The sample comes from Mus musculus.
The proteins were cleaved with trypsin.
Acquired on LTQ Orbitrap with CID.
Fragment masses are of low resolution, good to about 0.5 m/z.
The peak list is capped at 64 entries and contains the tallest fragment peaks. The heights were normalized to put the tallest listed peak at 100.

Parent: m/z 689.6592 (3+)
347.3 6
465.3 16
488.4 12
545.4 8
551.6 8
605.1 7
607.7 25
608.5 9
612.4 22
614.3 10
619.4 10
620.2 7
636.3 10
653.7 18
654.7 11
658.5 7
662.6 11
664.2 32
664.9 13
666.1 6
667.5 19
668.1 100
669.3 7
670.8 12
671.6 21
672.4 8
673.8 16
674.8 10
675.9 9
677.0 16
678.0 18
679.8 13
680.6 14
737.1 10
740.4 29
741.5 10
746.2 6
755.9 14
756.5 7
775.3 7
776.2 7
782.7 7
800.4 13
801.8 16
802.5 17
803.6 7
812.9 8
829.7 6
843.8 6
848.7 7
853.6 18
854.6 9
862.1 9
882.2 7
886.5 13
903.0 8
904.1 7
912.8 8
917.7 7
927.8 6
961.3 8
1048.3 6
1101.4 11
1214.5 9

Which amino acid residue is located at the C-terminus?
K = lysine.

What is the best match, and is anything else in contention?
{"NQELESVDEGLLQFC(+57.02)ASK": "near certain"}

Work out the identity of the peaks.
664.2 [b12++] | 740.4 [y6+] | 607.7 [b11++] | 612.4 [y5+] | 853.6 [y7+] | 465.3 [y4+] | 800.4 [b7+] | 1101.4 [b10+] | 614.3 [b5+] | 741.5 [y6+ isotope] | 854.6 [y7+ isotope] | 1214.5 [b11+] | 551.6 [b10++] | 961.3 [b17++] | 917.7 [b16++] | 882.2 [b15++] | 848.7 [y15++]

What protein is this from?
Rab3 GTPase-activating protein non-catalytic subunit (Rab3gap2, Q8BMG7), residues 620 to 637.

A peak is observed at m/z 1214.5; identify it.
The ion b11+ accounts for m/z 1214.5: the first 11 residues (NQELESVDEGL), charge 1+.

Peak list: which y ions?
y4, y5, y6, y7 and y15.